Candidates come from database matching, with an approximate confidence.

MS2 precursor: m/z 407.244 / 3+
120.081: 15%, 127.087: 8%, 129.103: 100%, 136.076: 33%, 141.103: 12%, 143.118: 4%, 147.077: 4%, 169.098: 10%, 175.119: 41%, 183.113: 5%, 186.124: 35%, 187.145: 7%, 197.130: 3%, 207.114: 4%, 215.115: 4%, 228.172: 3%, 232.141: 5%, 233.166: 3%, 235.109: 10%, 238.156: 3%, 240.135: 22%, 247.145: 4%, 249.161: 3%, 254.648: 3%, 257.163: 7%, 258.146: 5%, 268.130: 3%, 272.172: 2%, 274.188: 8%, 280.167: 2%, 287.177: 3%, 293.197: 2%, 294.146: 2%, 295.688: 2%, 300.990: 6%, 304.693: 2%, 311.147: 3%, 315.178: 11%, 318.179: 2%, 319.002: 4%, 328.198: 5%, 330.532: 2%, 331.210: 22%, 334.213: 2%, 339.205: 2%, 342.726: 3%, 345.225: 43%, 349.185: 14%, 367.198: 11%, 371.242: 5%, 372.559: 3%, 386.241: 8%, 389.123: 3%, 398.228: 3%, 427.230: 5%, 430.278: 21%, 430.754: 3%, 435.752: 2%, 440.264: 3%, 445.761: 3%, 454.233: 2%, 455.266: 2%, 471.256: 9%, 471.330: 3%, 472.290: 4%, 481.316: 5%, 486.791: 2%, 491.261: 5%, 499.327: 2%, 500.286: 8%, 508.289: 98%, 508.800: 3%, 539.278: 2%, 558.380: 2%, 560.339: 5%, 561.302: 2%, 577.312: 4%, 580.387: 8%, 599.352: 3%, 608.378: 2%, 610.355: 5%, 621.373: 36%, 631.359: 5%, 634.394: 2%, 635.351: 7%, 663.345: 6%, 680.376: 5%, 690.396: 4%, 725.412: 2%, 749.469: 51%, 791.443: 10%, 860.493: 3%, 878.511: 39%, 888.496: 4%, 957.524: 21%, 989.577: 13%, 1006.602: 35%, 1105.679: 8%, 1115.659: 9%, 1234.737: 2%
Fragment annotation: 136.076 is imm. Y | 175.119 is y1 | 186.124 is a2 | 207.114 is internal-YA-CO | 228.172 is internal-VK | 235.109 is internal-YA | 240.135 is internal-KE-H2O | 254.648 is y4++ | 257.163 is y2-NH3 | 258.146 is internal-KE | 274.188 is y2 | 328.198 is y3-NH3 | 345.225 is y3 | 386.241 is internal-KEK | 430.754 is y7-H2O++ | 454.233 is b4-NH3 | 471.256 is b4 | 491.261 is y4-NH3 | 499.327 is internal-KEKI | 508.289 is y4 | 599.352 is b5 | 621.373 is y5 | 749.469 is y6 | 860.493 is y7-H2O | 878.511 is y7 | 989.577 is y8-NH3 | 1006.602 is y8 | 1105.679 is y9
Putative peptide: NVKEKIYAVR 0.99
PTMs: none
Elemental formula: C55H94N16O15
Theoretical neutral mass: 1218.7085 Da
Intensity explained: 53%
Backbone bonds with an ion: 9 of 9
Neutral mass: 1218.710 Da

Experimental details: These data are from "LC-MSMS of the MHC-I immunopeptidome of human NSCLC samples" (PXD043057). Species of origin: Homo sapiens. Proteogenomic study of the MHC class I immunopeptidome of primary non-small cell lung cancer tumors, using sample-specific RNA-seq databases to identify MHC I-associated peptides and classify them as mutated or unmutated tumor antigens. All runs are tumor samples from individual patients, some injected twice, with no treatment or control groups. No protease was added before measurement. Spectra were acquired on orbitrap.